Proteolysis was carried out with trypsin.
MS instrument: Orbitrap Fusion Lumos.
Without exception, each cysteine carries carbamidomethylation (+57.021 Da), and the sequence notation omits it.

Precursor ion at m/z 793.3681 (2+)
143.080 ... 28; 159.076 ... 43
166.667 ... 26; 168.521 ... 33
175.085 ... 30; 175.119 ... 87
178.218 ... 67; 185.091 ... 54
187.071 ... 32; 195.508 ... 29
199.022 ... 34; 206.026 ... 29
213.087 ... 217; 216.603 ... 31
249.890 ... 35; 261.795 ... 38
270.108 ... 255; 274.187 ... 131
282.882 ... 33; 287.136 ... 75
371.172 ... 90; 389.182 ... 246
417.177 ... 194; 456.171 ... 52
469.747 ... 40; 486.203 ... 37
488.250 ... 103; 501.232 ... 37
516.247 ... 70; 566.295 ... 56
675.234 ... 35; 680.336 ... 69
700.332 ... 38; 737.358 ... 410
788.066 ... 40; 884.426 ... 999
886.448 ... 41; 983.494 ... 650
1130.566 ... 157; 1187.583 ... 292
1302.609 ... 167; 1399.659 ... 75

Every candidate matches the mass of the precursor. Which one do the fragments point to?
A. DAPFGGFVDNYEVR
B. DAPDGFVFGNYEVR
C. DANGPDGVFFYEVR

Answer: B

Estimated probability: 99%
Fragment matches:
y1	175.119
y2	274.187
y4	566.295
y5	680.336
y6	737.358
y7	884.426
y8	983.494
y9	1130.566
y10	1187.583
y11	1302.609
y12	1399.659
y12^2	700.332
b2	187.071
b5	456.171
a2	159.076
internal-PD-CO	185.091
internal-PD	213.087
internal-PDG	270.108
internal-PDGF	417.177
internal-PDGFV	516.247